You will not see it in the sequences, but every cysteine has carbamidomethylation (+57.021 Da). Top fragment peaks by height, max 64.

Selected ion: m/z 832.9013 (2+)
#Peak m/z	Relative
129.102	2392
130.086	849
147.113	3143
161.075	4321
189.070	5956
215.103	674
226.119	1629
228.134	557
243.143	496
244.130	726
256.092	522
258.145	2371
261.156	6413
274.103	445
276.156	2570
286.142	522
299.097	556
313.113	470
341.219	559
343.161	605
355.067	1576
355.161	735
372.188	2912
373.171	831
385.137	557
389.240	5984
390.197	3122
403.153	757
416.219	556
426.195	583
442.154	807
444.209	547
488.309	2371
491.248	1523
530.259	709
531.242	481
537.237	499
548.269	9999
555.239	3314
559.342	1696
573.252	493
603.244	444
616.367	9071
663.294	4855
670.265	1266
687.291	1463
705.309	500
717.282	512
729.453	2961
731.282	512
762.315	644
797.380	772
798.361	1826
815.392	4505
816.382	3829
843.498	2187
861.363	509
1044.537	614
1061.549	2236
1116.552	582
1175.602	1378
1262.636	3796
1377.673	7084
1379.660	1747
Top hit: GMVDSNW[Dioxidation]NIGAVLEK (confidence 90%)
Modifications: dioxidation on W7 | Elemental formula: C71H113N19O25S | Precursor mass error: +0.3 ppm | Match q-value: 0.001 | Precursor neutral mass: 1663.788 Da | Stretches of unproven order: G1-M2, N6-W7
Matched peaks:
m/z 147.113: y(1)
m/z 276.156: y(2)
m/z 389.240: y(3)
m/z 488.309: y(4)
m/z 559.342: y(5)
m/z 616.367: y(6)
m/z 729.453: y(7)
m/z 843.498: y(8)
m/z 1175.602: y(10)
m/z 1262.636: y(11)
m/z 1377.673: y(12)
m/z 189.070: b(2)
m/z 129.102: y(1)-H2O
m/z 130.086: y(1)-NH3
m/z 258.145: y(2)-H2O
m/z 1044.537: y(9)-NH3
m/z 161.075: a(2)
m/z 215.103: int. VD
m/z 228.134: int. NI
m/z 341.219: int. IGAV

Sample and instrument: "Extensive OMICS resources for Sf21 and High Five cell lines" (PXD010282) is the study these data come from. Organisms in this study: Spodoptera frugiperda and Trichoplusia ni. Experimental condition: strain: High Five; material: cells; extract: tryptic peptides, high pH reversed-phase prefractionated; method: MaxQuant Andromeda peak list, HCD FTMS. The protease used was trypsin. The software merged each recognised isotope cluster into one peak at charge 1.